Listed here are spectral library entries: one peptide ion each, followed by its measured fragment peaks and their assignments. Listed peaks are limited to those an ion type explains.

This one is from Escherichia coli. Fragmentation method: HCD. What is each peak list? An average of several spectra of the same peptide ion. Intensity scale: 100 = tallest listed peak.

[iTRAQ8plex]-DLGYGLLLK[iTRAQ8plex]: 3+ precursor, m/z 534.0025
136.077: 88 "immonium Y"; 143.119: 6 "int. LG-CO"; 171.114: 4 "int. LG"; 193.099: 4 "int. GY-CO"; 199.182: 15 "int. LL-CO"; 221.094: 4 "int. GY"; 227.177: 5 "int. LL"; 282.705: 4 "y2++"; 284.199: 3 "int. GLL"; 305.212: 11 "whole tag";
420.240: 47 "b1"; 451.319: 99 "y1"; 505.330: 4 "a2"; 564.404: 63 "y2"; 572.334: 4 "b3-H2O"; 590.347: 61 "b3"; 677.489: 17 "y3"; 725.416: 11 "a4"; 753.411: 18 "b4"; 782.438: 3 "a5";
810.433: 100 "b5"; 895.523: 16 "a6"; 923.518: 41 "b6"; 1036.603: 7 "b7"
Est. probability: 0.99

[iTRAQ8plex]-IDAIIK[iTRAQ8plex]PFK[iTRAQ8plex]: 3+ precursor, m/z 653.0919
291.187: 47 "y2-NH3++"; 305.212: 65 "whole tag"; 418.298: 52 "b1"; 451.320: 68 "y1"; 533.328: 64 "b2"; 598.395: 18 "y2"; 604.370: 61 "b3"; 631.923: 25 "b6++"; 695.443: 100 "y3"; 717.450: 47 "b4";
830.540: 25 "b5"
Est. probability: 0.99

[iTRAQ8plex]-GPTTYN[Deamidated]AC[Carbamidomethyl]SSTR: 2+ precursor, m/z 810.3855
136.077: 5 "immonium Y"; 158.093: 4 "y1-NH3"; 175.120: 20 "y1"; 259.142: 2 "y2-NH3"; 305.212: 13 "whole tag"; 346.176: 4 "y3-NH3"; 362.233: 48 "b1"; 363.197: 3 "y3"; 450.234: 4 "y4"; 560.336: 2 "b3";
610.261: 2 "y5"; 661.378: 2 "b4"; 664.283: 2 "y6-NH3"; 681.304: 100 "y6"; 778.313: 4 "y7-H2O"; 779.304: 2 "y7-NH3"; 796.331: 23 "y7"; 939.474: 8 "b6"; 959.386: 7 "y8"; 1060.433: 5 "y9";
1258.541: 17 "y11"
Est. probability: 0.99

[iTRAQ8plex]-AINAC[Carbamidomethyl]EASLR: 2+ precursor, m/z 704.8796
102.055: 7 "immonium E"; 133.043: 8 "immonium C(cam)"; 158.093: 16 "y1-NH3"; 173.129: 5 "int. SL-CO"; 175.119: 61 "y1"; 201.124: 5 "int. SL"; 271.177: 8 "y2-NH3"; 288.204: 7 "y2"; 290.081: 7 "int. C[Carbamidomethyl]E"; 299.172: 7 "int. INA";
305.210: 21 "whole tag"; 348.252: 12 "a1"; 361.117: 8 "int. AC[Carbamidomethyl]E"; 375.240: 9 "y3"; 376.247: 97 "b1"; 446.273: 26 "y4"; 461.336: 5 "a2"; 489.331: 17 "b2"; 575.320: 6 "y5"; 603.375: 11 "b3";
674.414: 9 "b4"; 735.346: 10 "y6"; 806.380: 14 "y7"; 903.398: 6 "y8-NH3"; 920.427: 31 "y8"; 963.482: 6 "b6"; 1033.510: 36 "y9"; 1104.549: 100 "b8-NH3"
Est. probability: 0.99

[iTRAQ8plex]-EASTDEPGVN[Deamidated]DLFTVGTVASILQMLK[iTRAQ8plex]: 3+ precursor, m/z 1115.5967
101.072: 7 "immonium Q"; 155.083: 8 "int. PG"; 173.130: 14 "int. TV-CO"; 201.126: 14 "int. TV"; 240.136: 13 "int. TVG-H2O"; 242.152: 8 "int. LQ"; 254.153: 10 "int. PGV"; 258.147: 6 "int. TVG"; 305.213: 15 "whole tag"; 434.256: 23 "b1";
451.320: 65 "y1"; 484.209: 26 "int. PGVN[Deamidated]D"; 505.294: 18 "b2"; 564.405: 30 "y2"; 592.340: 7 "b3"; 597.289: 9 "int. PGVN[Deamidated]DL"; 693.375: 7 "b4"; 695.448: 21 "y3"; 806.484: 12 "y4-NH3"; 808.402: 35 "b5";
823.508: 18 "y4"; 909.458: 8 "a6"; 936.597: 28 "y5"; 937.444: 100 "b6"; 1049.684: 7 "y6"; 1091.524: 24 "b8"; 1136.715: 15 "y7"; 1190.590: 38 "b9"; 1207.750: 22 "y8"; 1420.655: 23 "b11";
1464.887: 10 "y11"; 1533.744: 11 "b12"; 1680.802: 8 "b13"
Est. probability: 0.99